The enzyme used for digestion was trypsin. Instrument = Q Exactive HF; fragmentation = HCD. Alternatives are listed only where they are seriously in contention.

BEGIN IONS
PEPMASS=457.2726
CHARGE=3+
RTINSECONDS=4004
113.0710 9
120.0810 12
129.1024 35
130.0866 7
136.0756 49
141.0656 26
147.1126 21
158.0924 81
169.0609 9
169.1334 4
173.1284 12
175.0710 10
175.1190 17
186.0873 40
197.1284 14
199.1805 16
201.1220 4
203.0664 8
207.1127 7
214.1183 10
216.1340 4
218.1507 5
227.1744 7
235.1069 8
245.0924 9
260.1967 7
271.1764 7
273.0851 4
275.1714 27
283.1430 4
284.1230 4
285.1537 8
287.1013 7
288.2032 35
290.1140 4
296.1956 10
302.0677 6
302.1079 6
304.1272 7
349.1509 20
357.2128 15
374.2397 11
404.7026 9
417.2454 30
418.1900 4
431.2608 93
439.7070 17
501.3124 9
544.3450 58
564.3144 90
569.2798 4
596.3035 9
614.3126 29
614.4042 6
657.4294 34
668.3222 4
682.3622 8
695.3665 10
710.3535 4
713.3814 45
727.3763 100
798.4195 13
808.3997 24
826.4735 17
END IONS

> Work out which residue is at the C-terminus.
Residue: lysine (K).

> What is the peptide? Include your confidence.
DSSKPVVLLGVGAK
Reliability: firm, 99%

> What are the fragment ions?
147.1126 (y1) | 218.1507 (y2) | 275.1714 (y3) | 374.2397 (y4) | 431.2608 (y5) | 216.1340 (y5²⁺) | 544.3450 (y6) | 657.4294 (y7) | 203.0664 (b2) | 418.1900 (b4) | 614.3126 (b6) | 713.3814 (b7) | 826.4735 (b8) | 129.1024 (y1-H2O) | 130.0866 (y1-NH3) | 201.1220 (y2-NH3) | 357.2128 (y4-NH3) | 596.3035 (b6-H2O) | 695.3665 (b7-H2O) | 175.0710 (a2) | 214.1183 (internal-GVG) | 285.1537 (internal-GVGA) | 296.1956 (internal-PVV)
Probable second peptide in the scan: NAYFELR/2 at m/z 456.73, with 175.1190 (y1) | 186.0873 (b2) | 288.2032 (y2) | 349.1509 (b3) | 417.2454 (y3) | 564.3144 (y4) | 727.3763 (y5) | 798.4195 (y6)